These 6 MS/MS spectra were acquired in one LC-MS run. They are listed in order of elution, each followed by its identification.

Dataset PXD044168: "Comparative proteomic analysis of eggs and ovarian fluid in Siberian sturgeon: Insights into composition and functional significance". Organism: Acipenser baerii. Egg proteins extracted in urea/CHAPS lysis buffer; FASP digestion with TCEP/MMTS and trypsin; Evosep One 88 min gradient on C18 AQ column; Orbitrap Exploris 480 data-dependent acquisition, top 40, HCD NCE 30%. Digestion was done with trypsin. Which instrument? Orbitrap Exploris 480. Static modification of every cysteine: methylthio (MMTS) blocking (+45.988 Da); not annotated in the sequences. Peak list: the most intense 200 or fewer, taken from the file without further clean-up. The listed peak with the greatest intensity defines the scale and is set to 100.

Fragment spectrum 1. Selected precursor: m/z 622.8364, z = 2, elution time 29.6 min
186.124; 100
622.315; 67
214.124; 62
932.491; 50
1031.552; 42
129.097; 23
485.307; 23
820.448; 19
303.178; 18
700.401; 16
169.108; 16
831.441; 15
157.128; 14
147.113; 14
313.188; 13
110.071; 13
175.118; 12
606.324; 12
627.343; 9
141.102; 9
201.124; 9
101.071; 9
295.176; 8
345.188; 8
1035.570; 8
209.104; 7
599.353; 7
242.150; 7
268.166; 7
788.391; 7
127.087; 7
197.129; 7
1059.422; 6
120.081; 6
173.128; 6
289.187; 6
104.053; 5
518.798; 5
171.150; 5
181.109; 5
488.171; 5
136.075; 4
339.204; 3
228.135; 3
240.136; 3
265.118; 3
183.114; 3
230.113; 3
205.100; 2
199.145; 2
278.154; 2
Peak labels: a2 = 186.124 | y9 = 932.491 | y10 = 1031.552 | y5 = 485.307 | y7 = 700.401 | y8 = 831.441 | y1 = 147.113 | b3 = 313.188 | y2-NH3 = 201.124 | b3-H2O = 295.176 | y6 = 599.353 | int VAA = 242.150 | int PVA = 268.166 | int PV = 197.129 | y3 = 289.187 | Imm-M = 104.053 | int VV-CO = 171.150 | int PVAA = 339.204 | int VV = 199.145
Top hit: NVVTMTNPVAAK
Certainty: high
Not ruled out: none in contention
Modifications: none
Chemical formula: C53H93N15O17S
Calculated mass: 1243.6595 Da
Error: -1.0 ppm
Share of listed intensity explained: 47%
Cleavages seen: 8 of 11

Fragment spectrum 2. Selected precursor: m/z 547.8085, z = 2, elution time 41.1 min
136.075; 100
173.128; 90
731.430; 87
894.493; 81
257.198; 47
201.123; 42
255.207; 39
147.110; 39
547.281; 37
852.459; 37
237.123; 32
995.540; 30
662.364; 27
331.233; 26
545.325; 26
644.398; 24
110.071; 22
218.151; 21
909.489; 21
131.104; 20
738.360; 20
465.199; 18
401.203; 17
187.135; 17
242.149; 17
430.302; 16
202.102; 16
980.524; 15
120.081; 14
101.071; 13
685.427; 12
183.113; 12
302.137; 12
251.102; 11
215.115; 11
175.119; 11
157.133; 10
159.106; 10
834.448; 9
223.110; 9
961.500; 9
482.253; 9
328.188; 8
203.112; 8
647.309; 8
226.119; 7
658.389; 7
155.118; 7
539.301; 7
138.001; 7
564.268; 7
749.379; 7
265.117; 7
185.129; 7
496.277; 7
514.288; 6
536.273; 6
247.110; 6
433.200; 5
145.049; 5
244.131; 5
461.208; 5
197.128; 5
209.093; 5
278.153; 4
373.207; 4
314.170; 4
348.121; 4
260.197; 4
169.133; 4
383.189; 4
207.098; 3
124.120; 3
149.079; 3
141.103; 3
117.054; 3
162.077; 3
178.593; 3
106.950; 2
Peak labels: Imm-Y = 136.075 | a2 = 173.128 | y7 = 731.430 | y8 = 894.493 | b2 = 201.123 | int TY-CO = 237.123 | y9 = 995.540 | y3 = 331.233 | y5 = 545.325 | y6 = 644.398 | y2 = 218.151 | int YSVD = 465.199 | int SVDV = 401.203 | y4 = 430.302 | b2-H2O = 183.113 | int SVD = 302.137 | int YS = 251.102 | int LA-CO = 157.133 | int YS-CO = 223.110 | int DVL = 328.188 | b6-H2O = 647.309 | int TY = 265.117 | int LA = 185.129 | int TY-H2O = 247.110 | int VDV = 314.170
Top hit: VTYSVDVLAK
Certainty: high
Not ruled out: none in contention
Modifications: none
Chemical formula: C50H83N11O16
Calculated mass: 1093.6019 Da
Error: +0.5 ppm
Share of listed intensity explained: 53%
Cleavages seen: 8 of 9

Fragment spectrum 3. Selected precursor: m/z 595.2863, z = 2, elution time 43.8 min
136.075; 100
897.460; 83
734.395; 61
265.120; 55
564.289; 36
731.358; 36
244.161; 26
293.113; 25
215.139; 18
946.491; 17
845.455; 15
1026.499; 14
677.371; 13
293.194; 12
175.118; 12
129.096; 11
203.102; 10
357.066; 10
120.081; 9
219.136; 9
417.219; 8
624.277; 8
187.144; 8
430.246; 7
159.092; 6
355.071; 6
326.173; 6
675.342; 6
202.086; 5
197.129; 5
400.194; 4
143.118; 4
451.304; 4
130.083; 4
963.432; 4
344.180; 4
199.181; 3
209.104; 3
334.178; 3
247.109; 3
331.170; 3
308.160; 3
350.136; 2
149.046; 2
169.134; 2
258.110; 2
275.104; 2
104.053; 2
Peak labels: Imm-Y = 136.075 | y7 = 897.460 | y6 = 734.395 | a2 = 265.120 | y4 = 564.289 | b2 = 293.113 | y8 = 1026.499 | y5 = 677.371 | y1 = 175.118 | Imm-F = 120.081 | y3 = 417.219 | y3-NH3 = 400.194 | int YGI = 334.178 | int EYG = 350.136 | b2-H2O = 275.104
Top hit: YEYGIFNQR
Certainty: high
Not ruled out: none in contention
Modifications: none
Chemical formula: C55H76N14O16
Calculated mass: 1188.5564 Da
Error: +1.4 ppm
Share of listed intensity explained: 62%
Cleavages seen: 7 of 8

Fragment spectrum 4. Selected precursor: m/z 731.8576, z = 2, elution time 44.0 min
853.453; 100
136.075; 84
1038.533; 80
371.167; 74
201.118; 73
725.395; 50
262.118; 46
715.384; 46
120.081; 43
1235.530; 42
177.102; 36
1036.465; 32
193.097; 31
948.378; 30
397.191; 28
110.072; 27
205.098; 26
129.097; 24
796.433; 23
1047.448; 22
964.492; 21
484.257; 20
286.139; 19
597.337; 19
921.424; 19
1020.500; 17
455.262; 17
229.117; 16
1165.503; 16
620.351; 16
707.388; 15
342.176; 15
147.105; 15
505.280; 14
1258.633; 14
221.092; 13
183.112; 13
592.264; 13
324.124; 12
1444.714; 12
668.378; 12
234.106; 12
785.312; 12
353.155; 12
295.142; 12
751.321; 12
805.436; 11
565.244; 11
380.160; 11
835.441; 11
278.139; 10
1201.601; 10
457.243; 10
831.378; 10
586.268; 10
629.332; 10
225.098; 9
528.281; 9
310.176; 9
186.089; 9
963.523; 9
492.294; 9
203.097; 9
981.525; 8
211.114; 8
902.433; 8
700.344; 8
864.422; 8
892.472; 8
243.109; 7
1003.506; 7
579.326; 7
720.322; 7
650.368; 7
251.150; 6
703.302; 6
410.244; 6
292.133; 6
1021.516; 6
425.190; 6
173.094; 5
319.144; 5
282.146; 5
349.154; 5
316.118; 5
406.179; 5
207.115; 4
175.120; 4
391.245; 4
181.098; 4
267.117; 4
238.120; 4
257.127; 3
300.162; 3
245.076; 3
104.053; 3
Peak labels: y9 = 853.453 | Imm-Y = 136.075 | y11 = 1038.533 | y3 = 371.167 | y7 = 725.395 | b3 = 262.118 | Imm-F = 120.081 | a2 = 177.102 | int GY-CO = 193.097 | a4 = 397.191 | Imm-H = 110.072 | b2 = 205.098 | y8 = 796.433 | y10-NH3 = 964.492 | y4 = 484.257 | y5 = 597.337 | y7-H2O = 707.388 | y13 = 1258.633 | int GY = 221.092 | b6-H2O = 592.264 | y6 = 668.378 | y2 = 234.106 | y3-H2O = 353.155 | y9-H2O = 835.441 | y12 = 1201.601 | int HS = 225.098 | int GQ = 186.089 | y10 = 981.525 | int GQG = 243.109 | y5-H2O = 579.326 | b8-H2O = 720.322 | y6-H2O = 650.368 | int IH = 251.150 | b4 = 425.190 | int YGQ = 349.154 | int QGA = 257.127
Top hit: GFGYGQGAGALIHSQ
Certainty: high
Not ruled out: none in contention
Modifications: none
Chemical formula: C65H95N19O20
Calculated mass: 1461.7001 Da
Error: +0.4 ppm
Share of listed intensity explained: 54%
Cleavages seen: 12 of 14
Probably mixed in: EVAEDEYTAFYK, 2+, precursor 732.83. Ions: b2 = 229.117 | y2 = 310.176 | y3 = 457.243 | y4 = 528.281 | y5 = 629.332 | y8 = 1036.465 | y9 = 1165.503

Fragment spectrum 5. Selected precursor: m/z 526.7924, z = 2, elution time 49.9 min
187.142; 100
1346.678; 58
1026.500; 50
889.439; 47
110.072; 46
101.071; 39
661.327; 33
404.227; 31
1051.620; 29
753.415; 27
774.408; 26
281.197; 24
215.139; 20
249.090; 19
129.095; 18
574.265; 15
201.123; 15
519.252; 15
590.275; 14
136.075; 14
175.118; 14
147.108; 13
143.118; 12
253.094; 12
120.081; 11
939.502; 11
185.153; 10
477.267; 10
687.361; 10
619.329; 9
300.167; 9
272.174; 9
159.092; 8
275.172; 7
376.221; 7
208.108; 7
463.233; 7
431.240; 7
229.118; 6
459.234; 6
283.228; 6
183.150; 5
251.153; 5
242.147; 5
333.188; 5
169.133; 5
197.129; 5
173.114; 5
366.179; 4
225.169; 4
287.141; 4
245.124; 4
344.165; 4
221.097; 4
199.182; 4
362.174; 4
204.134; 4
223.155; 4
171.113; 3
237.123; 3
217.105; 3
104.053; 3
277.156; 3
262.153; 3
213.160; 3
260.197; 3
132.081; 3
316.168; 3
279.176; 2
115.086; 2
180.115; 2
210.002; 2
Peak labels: y7 = 753.415 | Imm-Y = 136.075 | y8 = 939.502 | y5 = 477.267 | b2 = 300.167 | a2 = 272.174 | Imm-W = 159.092 | y3 = 275.172 | y4 = 376.221 | b3 = 463.233 | y2 = 204.134
Top hit: IWYLTTAGK
Certainty: fairly high
Not ruled out: none in contention
Modifications: none
Chemical formula: C51H77N11O13
Calculated mass: 1051.5702 Da
Error: +0.0 ppm
Share of listed intensity explained: 12%
Cleavages seen: 7 of 8
Probably mixed in: TLQPLHDLAADAASR, 3+, precursor 526.95. Ions: y1 = 175.118 | b2 = 215.139 | y2 = 262.153 | y3 = 333.188 | y4 = 404.227 | y5 = 519.252 | y7 = 661.327 | y8 = 774.408 | y9 = 889.439 | y10 = 1026.500

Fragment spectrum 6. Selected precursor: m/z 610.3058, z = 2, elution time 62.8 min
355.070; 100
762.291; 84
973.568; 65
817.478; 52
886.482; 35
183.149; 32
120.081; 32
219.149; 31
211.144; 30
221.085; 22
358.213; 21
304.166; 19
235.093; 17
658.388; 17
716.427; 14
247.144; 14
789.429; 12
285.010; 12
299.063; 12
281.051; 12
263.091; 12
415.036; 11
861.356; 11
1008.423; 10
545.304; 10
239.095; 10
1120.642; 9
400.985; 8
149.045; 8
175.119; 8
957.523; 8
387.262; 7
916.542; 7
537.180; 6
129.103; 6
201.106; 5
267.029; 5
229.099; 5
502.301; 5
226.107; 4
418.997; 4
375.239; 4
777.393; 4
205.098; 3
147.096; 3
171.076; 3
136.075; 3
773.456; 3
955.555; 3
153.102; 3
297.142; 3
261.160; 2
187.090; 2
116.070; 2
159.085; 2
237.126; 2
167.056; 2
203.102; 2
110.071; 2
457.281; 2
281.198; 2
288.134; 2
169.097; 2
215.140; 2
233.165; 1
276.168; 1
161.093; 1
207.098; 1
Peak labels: y8 = 886.482 | a2 = 235.093 | y6 = 658.388 | y7 = 789.429 | b2 = 263.091 | y5 = 545.304 | y1 = 175.119 | y9 = 957.523
Top hit: CLAPMLAEAVR
Certainty: fairly high
Not ruled out: none in contention
Modifications: only the fixed ones
Chemical formula: C51H90N14O14S3
Calculated mass: 1218.5923 Da
Error: +3.9 ppm
Share of listed intensity explained: 14%
Cleavages seen: 6 of 10
Probably mixed in: VFGVTTLDIVR, 2+, precursor 610.36. Ions: b2 = 247.144 | b3 = 304.166 | y4 = 502.301 | y6 = 716.427 | y7 = 817.478 | y8 = 916.542 | y9 = 973.568 | y10 = 1120.642